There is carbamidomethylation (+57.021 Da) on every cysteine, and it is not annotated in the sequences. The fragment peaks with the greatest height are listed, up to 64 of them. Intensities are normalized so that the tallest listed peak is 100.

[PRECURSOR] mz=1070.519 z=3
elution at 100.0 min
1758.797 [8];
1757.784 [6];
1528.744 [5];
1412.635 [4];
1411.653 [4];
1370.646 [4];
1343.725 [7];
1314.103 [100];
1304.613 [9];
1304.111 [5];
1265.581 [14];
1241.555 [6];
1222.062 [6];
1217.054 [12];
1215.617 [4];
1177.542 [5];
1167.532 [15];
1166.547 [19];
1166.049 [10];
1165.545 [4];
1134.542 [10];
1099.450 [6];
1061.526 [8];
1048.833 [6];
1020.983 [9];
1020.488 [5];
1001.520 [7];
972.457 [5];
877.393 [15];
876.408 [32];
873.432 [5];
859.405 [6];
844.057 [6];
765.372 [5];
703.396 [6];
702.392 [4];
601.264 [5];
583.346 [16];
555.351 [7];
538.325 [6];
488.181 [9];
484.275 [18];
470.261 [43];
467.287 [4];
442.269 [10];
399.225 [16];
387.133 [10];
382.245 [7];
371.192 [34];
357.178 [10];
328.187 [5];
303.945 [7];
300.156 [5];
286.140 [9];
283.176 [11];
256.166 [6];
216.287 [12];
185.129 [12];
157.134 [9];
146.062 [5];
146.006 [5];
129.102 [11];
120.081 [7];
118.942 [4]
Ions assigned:
| m/z | ion |
|---|---|
| 873.43 | y6 |
| 1215.62 | y9 |
| 1528.74 | y12 |
| 1217.05 | y20(2+) |
| 1265.58 | y21(2+) |
| 1314.10 | y22(2+) |
| 1370.65 | y23(2+) |
| 185.13 | b2 |
| 399.23 | b4 |
| 470.26 | b5 |
| 583.35 | b6 |
| 129.10 | y1-H2O |
| 157.13 | a2 |
| 442.27 | a5 |
| 555.35 | a6 |
| 286.14 | int. VDA |
| 300.16 | int. DAL |
| 328.19 | int. IVD |
| 387.13 | int. PCE |
| 120.08 | imm(F) |
Best hit: AIVDALPPPCESACSLPTDVDKWFHQQK
Est. probability: 90%
Also possible: none found
Calculated mass: 3208.5322 Da
Matched intensity: 44%
Backbone bonds with an ion: 9 of 27
Organism: Mus musculus
Measured neutral mass: 3208.535 Da
Residues whose order the peaks leave open: A1-I2, V3-D4, P9-L16, P17-D19, V20-K22, W23-K28

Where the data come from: Derived from Mus musculus. MTBE/MeOH/NH4Cl extraction; protein pellet lysed in urea, reduced, alkylated, trypsin digested, C18 desalted; nanoLC Q Exactive HF-X, DDA, positive mode. Conditions of this sample: genotype: wild type; health: healthy. Digestion was done with trypsin. MS2 spectra: HCD, acquired on Q Exactive HF-X.